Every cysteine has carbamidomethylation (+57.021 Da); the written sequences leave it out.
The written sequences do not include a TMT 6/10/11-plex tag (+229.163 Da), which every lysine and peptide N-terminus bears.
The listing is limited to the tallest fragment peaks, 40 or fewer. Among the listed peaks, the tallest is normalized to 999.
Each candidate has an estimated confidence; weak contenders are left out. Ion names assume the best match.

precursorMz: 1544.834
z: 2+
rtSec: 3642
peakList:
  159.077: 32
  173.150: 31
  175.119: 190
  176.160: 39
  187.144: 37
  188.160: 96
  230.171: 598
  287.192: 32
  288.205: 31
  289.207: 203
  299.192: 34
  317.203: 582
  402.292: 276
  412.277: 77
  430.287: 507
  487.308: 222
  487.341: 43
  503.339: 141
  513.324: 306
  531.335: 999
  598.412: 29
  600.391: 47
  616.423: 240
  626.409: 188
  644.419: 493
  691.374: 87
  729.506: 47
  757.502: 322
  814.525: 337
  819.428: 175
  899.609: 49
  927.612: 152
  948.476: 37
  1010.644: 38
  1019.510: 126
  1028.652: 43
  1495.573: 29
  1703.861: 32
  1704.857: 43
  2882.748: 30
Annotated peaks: {"175.119": "y1 +R", "288.205": "y2 +L", "691.374": "y7", "819.428": "y9 +GA", "948.476": "y10 +E", "1019.510": "y11 +A", "1703.861": "y18", "317.203": "b1 +S", "430.287": "b2 +L", "531.335": "b3 +T", "644.419": "b4 +I", "757.502": "b5 +L", "814.525": "b6 +G", "927.612": "b7 +L", "1028.652": "b8 +T", "412.277": "b2-H2O", "513.324": "b3-H2O", "626.409": "b4-H2O", "1010.644": "b8-H2O", "289.207": "a1", "402.292": "a2", "503.339": "a3", "616.423": "a4", "729.506": "a5", "899.609": "a7", "159.077": "internal AS", "230.171": "tag ion", "1704.857": "y18 M+1"}
Peptide call: SLTILGLTLEDAGQVTVEAEGASSSAALR 0.99
Modifications: only the fixed ones
Formula: C129[13C]4H227N34[15N]O48
Intensity explained: 90%
Bonds covered: 15 of 28
Organism: Mus musculus
Precursor neutral mass: 3087.653 Da
Order taken from the database: L9-D11, A12-E18, G21-A22, S23-A27

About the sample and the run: The sample is from Mus musculus. The sample: strain: C57BL/6 background; material: tibialis anterior muscle; health: mixed: healthy and Duchenne muscular dystrophy models; multiplexed genotypes: wild type, mdx, mdx52 (3 mice each); fraction: IEF fraction 18. Digestion of the proteins employed trypsin. MS2 spectra: HCD, acquired on Q Exactive.